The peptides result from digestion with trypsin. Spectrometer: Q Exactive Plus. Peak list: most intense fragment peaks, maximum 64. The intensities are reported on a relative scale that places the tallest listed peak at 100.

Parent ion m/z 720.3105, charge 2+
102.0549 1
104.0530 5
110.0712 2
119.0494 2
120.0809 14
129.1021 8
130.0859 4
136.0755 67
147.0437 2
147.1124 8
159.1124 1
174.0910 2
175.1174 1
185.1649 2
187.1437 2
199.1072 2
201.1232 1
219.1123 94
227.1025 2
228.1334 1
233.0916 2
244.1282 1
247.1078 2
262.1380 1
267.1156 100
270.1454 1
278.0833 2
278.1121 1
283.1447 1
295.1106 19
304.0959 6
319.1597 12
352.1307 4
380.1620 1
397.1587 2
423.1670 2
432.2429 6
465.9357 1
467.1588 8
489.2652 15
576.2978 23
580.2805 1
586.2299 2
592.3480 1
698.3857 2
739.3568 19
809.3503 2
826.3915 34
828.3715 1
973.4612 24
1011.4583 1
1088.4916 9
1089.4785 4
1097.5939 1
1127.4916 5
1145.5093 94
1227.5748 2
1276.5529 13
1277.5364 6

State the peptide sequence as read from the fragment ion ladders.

Since the precursor at m/z 720.3105 has charge 2+, its neutral mass is 1438.606 Da.

y fragments, read from the C-terminus, starting with one water and one proton (19.018):
y1 147.1124: +128.0946 = K
y2 262.1380: +115.0256 = D
y3 319.1597: +57.0217 = G
y4 432.2429: +113.0832 = L/I
y5 489.2652: +57.0223 = G
y6 576.2978: +87.0326 = S
y7 739.3568: +163.0590 = Y
y8 826.3915: +87.0347 = S
y9 973.4612: +147.0697 = F
y10 1088.4916: +115.0304 = D
y11 1145.5093: +57.0177 = G
y12 1276.5529: +131.0436 = M
Last y ion to whole peptide (MH+): 163.06 = Y

b series, N-terminal residue first, counted from a proton (1.007):
b2 295.1106: +294.1033 = a gap, perhaps F + M(+15.99), or M + Y
b3 352.1307: +57.0201 = G
b4 467.1588: +115.0281 = D

Matched peptide: YMGDFSYSGLGDK. Calculated mass: 1438.607 Da. The masses do not tell L from I, so that choice is not read from the ladders.

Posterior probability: 99%
Marked peaks:
147.1124 → y1
262.1380 → y2
319.1597 → y3
432.2429 → y4
489.2652 → y5
576.2978 → y6
739.3568 → y7
826.3915 → y8
973.4612 → y9
1088.4916 → y10
1145.5093 → y11
1276.5529 → y12
295.1106 → b2
352.1307 → b3
467.1588 → b4
129.1021 → y1-H2O
130.0859 → y1-NH3
244.1282 → y2-H2O
1127.4916 → y11-H2O
267.1156 → a2
228.1334 → int. GLG
304.0959 → int. MGD
104.0530 → immonium M
120.0809 → immonium F
136.0755 → immonium Y